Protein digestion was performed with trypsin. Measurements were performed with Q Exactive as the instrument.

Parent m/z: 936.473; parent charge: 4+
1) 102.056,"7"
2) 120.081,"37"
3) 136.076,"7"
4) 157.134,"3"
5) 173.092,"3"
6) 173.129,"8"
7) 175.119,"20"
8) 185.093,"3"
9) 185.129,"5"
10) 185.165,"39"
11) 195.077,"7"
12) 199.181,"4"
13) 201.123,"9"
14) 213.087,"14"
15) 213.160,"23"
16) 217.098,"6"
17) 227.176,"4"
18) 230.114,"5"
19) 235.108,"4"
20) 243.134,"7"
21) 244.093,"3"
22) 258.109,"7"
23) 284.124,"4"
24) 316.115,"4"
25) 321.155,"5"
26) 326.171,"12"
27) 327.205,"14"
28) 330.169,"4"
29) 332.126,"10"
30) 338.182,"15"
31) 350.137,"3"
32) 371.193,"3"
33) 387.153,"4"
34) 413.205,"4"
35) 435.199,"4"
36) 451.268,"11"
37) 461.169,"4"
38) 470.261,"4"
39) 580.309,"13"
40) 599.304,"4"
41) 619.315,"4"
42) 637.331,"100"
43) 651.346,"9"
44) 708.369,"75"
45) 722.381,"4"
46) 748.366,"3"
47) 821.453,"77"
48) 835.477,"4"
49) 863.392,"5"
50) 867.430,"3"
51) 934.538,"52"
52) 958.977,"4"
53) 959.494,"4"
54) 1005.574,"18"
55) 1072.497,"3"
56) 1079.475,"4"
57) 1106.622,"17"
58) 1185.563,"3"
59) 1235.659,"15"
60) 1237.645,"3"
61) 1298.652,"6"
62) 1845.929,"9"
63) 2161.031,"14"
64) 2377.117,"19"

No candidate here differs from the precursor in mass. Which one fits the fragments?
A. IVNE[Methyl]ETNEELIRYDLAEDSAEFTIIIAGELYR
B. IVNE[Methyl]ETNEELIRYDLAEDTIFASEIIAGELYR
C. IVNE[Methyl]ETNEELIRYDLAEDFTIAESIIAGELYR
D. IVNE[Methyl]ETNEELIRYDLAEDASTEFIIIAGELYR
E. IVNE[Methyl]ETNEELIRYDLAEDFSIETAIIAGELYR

Answer: E

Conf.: 85%
Peaks accounted for: 637.331 (y(5)) | 821.453 (y(7)) | 708.369 (y(6)) | 934.538 (y(8)) | 185.165 (a(2)) | 120.081 (Imm-F) | 213.160 (b(2)) | 175.119 (y(1)) | 2377.117 (b(20)-18) | 1005.574 (y(9)) | 1106.622 (y(10)) | 338.182 (y(2)) | 1235.659 (y(11)) | 2161.031 (b(18)) | 327.205 (b(3)) | 580.309 (y(4)) | 451.268 (y(3)) | 332.126 (internal-DFS-18) | 201.123 (internal-SI) | 1845.929 (b(15)) | 173.129 (internal-SI-28) | 136.076 (Imm-Y) | 258.109 (internal-NE[Methyl]) | 102.056 (Imm-E) | 243.134 (internal-EL) | 217.098 (internal-FS-18) | 1298.652 (b(11)) | 230.114 (internal-NE[Methyl]-28) | 321.155 (y(2)-17) | 185.129 (internal-LA) | 199.181 (internal-LI-28) | 387.153 (internal-NE[Methyl]E) | 619.315 (y(5)-18) | 227.176 (internal-LI) | 235.108 (internal-FS) | 958.977 (b(16)(2+)) | 316.115 (internal-AED) | 599.304 (b(5)) | 470.261 (b(4)) | 435.199 (internal-RYD) | 244.093 (internal-NE) | 1185.563 (b(10)) | 173.092 (internal-TA) | 371.193 (internal-IAGE) | 350.137 (internal-DFS) | 157.134 (internal-LA-28)